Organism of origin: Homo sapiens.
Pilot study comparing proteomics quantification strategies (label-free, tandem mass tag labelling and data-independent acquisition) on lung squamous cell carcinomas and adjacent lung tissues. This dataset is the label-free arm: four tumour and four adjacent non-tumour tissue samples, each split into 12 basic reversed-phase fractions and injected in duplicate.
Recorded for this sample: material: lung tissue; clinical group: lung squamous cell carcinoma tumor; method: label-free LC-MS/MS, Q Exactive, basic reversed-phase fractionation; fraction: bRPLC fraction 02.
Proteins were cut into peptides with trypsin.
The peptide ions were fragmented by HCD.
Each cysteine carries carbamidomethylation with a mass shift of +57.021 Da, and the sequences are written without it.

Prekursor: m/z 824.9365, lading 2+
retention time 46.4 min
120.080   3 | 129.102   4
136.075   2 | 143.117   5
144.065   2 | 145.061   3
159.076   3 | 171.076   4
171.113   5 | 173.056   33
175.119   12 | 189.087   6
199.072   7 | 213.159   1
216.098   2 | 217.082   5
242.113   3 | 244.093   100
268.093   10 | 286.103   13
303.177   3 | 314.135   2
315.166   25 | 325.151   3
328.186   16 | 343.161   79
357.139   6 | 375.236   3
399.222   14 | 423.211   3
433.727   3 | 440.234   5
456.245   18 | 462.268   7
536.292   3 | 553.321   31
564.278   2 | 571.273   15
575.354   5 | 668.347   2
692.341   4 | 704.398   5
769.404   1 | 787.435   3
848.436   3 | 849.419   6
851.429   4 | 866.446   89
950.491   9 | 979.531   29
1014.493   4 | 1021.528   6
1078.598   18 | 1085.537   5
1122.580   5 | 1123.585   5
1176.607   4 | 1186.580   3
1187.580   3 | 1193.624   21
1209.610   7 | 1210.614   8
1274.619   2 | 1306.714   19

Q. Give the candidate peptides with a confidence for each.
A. [+43.0058]-EAVLDVIPTDIHQR
Estimated probability: 99%

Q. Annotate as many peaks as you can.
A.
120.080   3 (unassigned) | 129.102   4 (unassigned)
136.075   2 (unassigned) | 143.117   5 (int(AV-CO))
144.065   2 (unassigned) | 145.061   3 (a1)
159.076   3 (unassigned) | 171.076   4 (unassigned)
171.113   5 (int(AV)) | 173.056   33 (b1)
175.119   12 (y1) | 189.087   6 (unassigned)
199.072   7 (unassigned) | 213.159   1 (int(VL))
216.098   2 (a2) | 217.082   5 (unassigned)
242.113   3 (unassigned) | 244.093   100 (b2)
268.093   10 (unassigned) | 286.103   13 (unassigned)
303.177   3 (y2) | 314.135   2 (int(PTD))
315.166   25 (a3) | 325.151   3 (b3-H2O)
328.186   16 (int(VLD)) | 343.161   79 (b3)
357.139   6 (unassigned) | 375.236   3 (unassigned)
399.222   14 (int(AVLD)) | 423.211   3 (y3-NH3)
433.727   3 (y7 2+) | 440.234   5 (y3)
456.245   18 (b4) | 462.268   7 (unassigned)
536.292   3 (y4-NH3) | 553.321   31 (y4)
564.278   2 (int(PTDIH)) | 571.273   15 (b5)
575.354   5 (unassigned) | 668.347   2 (y5)
692.341   4 (unassigned) | 704.398   5 (unassigned)
769.404   1 (unassigned) | 787.435   3 (unassigned)
848.436   3 (y7-H2O) | 849.419   6 (y7-NH3)
851.429   4 (unassigned) | 866.446   89 (y7)
950.491   9 (unassigned) | 979.531   29 (y8)
1014.493   4 (unassigned) | 1021.528   6 (unassigned)
1078.598   18 (y9) | 1085.537   5 (unassigned)
1122.580   5 (unassigned) | 1123.585   5 (unassigned)
1176.607   4 (y10-NH3) | 1186.580   3 (unassigned)
1187.580   3 (unassigned) | 1193.624   21 (y10)
1209.610   7 (unassigned) | 1210.614   8 (unassigned)
1274.619   2 (unassigned) | 1306.714   19 (y11)
Likely also present: DTSASTAYM[+15.9949]ELSSLR (2+, m/z 824.38): b2 217.082, y3 375.236, y4 462.268, y5 575.354, y6 704.398, y7 851.429, y8 1014.493, y10 1186.580